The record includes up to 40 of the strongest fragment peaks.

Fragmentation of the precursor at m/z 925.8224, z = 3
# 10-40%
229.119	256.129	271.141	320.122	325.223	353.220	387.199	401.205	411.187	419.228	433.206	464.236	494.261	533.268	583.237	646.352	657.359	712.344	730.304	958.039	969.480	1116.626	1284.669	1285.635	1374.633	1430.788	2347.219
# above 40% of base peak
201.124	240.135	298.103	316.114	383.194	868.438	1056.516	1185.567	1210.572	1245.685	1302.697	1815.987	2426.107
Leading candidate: EADIDGFLVGGASLKPAFVEIINSK[Carbamidomethyl]Q 40%
Precursor neutral mass: 2774.445 Da
Peak identities: 298.10 = b3-H2O+, 316.11 = b3+, 320.12 = int(DGF), 387.20 = int(NSK[Carbamidomethyl]), 411.19 = b4-H2O+, 419.23 = y3+, 433.21 = int(IDGF), 533.27 = y4+, 583.24 = b6-H2O+, 646.35 = y5+, 657.36 = int(PAFVEI), 730.30 = b7-H2O+, 958.04 = y18++, 1056.52 = b11-H2O+, 1116.63 = y21++, 1302.70 = y11+, 1430.79 = y12+, 1815.99 = y17+, 2347.22 = y22+

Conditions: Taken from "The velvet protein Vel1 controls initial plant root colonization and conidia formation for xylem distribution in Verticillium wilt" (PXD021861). The material is from Verticillium dahliae JR2. The sample: strain: JR2; material: mycelium; medium: potato dextrose medium; time: 72 h growth; extract: GFP-Trap affinity pull-down. The protein sample was treated with trypsin for digestion. Source instrument: Q Exactive HF. Fragment peaks have been charge-reduced to 1+ wherever their charge could be determined.